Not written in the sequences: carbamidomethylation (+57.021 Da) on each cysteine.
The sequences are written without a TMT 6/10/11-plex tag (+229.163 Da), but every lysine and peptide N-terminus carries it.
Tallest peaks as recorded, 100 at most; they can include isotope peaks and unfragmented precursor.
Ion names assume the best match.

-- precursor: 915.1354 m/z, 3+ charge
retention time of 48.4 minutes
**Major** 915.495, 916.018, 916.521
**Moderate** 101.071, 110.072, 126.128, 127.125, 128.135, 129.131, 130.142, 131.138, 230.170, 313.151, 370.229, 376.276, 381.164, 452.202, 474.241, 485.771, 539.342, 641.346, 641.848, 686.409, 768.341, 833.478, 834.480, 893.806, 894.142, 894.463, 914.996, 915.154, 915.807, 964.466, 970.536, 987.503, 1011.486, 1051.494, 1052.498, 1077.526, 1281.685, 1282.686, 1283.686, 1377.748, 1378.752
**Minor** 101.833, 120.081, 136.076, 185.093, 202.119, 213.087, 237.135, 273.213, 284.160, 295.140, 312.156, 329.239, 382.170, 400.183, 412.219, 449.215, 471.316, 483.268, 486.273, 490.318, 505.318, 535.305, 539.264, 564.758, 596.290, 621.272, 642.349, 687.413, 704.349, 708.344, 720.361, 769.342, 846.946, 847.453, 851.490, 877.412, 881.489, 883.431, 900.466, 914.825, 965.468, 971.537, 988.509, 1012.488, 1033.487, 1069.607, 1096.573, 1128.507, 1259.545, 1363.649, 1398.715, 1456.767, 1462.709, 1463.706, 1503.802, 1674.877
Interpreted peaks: 376.276 = y1+; 539.342 = y2+; 686.409 = y3+; 833.478 = y4+; 970.536 = y5+; 485.771 = y5++; 1069.607 = y6+; 535.305 = y6++; 1281.685 = y8+; 641.346 = y8++; 846.946 = y12++; 474.241 = b2+; 621.272 = b3+; 768.341 = b4+; 964.466 = b6+; 1051.494 = b7+; 1363.649 = b10+; 1462.709 = b11+; 1674.877 = y12-H2O+; 704.349 = b4-CH4SO+; 900.466 = b6-CH4SO+; 987.503 = b7-CH4SO+; 1033.487 = b7-H2O+; 1398.715 = b11-CH4SO+; 893.806 = p-CH4SO+++; 185.093 = int(SP); 213.087 = int(PD); 237.135 = int(VH); 284.160 = int(PVS); 295.140 = int(PSQ-H2O); 312.156 = int(VPD); 313.151 = int(PSQ); 400.183 = int(SPSQ); 412.219 = int(PSQV); 449.215 = int(PDVH); 101.071 = imm. Q; 110.072 = imm. H; 120.081 = imm. F; 136.076 = imm. Y; 230.170 = intact tag; 126.128 = tag reporter; 127.125 = tag reporter; 128.135 = tag reporter; 129.131 = tag reporter; 130.142 = tag reporter; 131.138 = tag reporter; 486.273 = y5++ isotope; 641.848 = y8++ isotope; 642.349 = y8++ 2nd isotope; 687.413 = y3+ isotope; 769.342 = b4+ isotope; 834.480 = y4+ isotope; 847.453 = y12++ isotope; 894.142 = p-CH4SO+++ isotope; 965.468 = b6+ isotope; 971.537 = y5+ isotope; 988.509 = b7-CH4SO+ isotope; 1052.498 = b7+ isotope; 1282.686 = y8+ isotope; 1283.686 = y8+ 2nd isotope; 1463.706 = b11+ isotope
Best hit: EDM[Oxidation]FPVSPSQVPDVHFFYK
Confidence: 0.99
Close rivals: none close
Modifications: oxidation on M3
Molecular formula: C123[13C]8H189N25[15N]2O35S
Share of listed intensity explained: 55%
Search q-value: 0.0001
Protein match: Similar to RIKEN cDNA 9330182L06 (Predicted), isoform CRA_a (Elapor2, A6K224)
Protein positions: 799-817
Species: Rattus norvegicus

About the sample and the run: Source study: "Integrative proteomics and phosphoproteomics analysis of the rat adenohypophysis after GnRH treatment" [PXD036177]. In terms of species, the sample is from Rattus norvegicus. Conditions of this sample: material: adenohypophysis; multiplexed conditions: negative control and GnRH (gonadorelin) treated. The digestion used trypsin. MS/MS on Q Exactive HF, fragmentation by HCD.